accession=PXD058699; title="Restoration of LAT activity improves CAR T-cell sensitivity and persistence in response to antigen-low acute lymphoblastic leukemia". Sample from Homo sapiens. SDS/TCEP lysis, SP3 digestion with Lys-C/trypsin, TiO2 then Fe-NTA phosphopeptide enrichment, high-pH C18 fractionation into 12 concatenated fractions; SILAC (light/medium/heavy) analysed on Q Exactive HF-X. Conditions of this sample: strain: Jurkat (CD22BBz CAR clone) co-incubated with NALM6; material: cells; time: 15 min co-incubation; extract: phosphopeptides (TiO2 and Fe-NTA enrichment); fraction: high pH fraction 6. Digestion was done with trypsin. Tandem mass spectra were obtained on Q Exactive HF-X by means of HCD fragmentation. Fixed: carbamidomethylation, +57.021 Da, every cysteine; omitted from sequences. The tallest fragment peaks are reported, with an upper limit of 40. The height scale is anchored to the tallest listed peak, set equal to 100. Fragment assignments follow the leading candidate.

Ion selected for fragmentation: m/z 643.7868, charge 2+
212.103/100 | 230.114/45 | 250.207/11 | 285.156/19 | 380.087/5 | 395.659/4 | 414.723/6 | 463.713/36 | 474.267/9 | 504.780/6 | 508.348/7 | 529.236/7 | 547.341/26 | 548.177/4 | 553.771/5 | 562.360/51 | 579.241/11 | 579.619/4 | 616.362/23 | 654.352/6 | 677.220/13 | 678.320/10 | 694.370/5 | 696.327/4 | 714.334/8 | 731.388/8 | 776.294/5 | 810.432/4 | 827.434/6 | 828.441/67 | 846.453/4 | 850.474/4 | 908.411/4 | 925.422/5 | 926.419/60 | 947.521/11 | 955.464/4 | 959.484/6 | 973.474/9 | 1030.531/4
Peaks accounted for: 212.103: b_3-H2O, 230.114: b_3, 250.207: y_2, 380.087: internal PDS[+79.9663], 414.723: y_8-H3PO4 2+, 463.713: y_8 2+, 529.236: y_9 2+, 547.341: y_5, 548.177: internal PDS[+79.9663]PA, 616.362: y_6-H3PO4, 677.220: internal PDS[+79.9663]PAE, 696.327: y_6-H2O, 714.334: y_6, 731.388: y_7-H3PO4, 828.441: y_8-H3PO4, 908.411: y_8-H2O, 926.419: y_8, 959.484: y_9-H3PO4
Matches:
1) ASAMPDS[+79.9663]PAEVK[+4.0251], 99%
Modifications: phosphorylation on S7 and a SILAC label on K12 | Formula: C50H80[2H]4N13O22PS | Matched intensity: 69% | Species: Homo sapiens | Observed mass: 1285.559 Da